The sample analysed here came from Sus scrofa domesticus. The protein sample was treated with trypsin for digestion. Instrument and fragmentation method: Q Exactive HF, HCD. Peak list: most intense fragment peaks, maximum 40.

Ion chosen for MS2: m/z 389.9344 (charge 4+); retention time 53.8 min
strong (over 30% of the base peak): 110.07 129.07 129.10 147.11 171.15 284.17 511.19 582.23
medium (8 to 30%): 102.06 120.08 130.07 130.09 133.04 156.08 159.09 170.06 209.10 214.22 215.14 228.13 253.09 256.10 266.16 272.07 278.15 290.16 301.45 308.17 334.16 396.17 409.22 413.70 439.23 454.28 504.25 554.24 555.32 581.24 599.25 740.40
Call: EFHDAIEC(+57.02)TGIHK
Estimated probability: 90%
Lower-ranked matches: none
Chemical formula: C67H101N19O22S; Matched intensity: 65%; Measured neutral mass: 1555.708 Da; Residues the ladder does not order: E1-C8, G10-I11
Fragment assignments: a(1) at 102.06, immonium H at 110.07, immonium F at 120.08, y(1)-H2O at 129.10, y(1)-NH3 at 130.09, immonium C(cam) at 133.04, y(1) at 147.11, internal-HD at 253.09, b(4)-H2O++ at 256.10, y(2)-H2O at 266.16, y(2) at 284.17, internal-GIH at 308.17, b(3)-H2O at 396.17, internal-TGIH at 409.22, y(7)-H2O++ at 413.70, y(4) at 454.28, b(4)-H2O at 511.19, y(5) at 555.32, b(5)-H2O at 582.23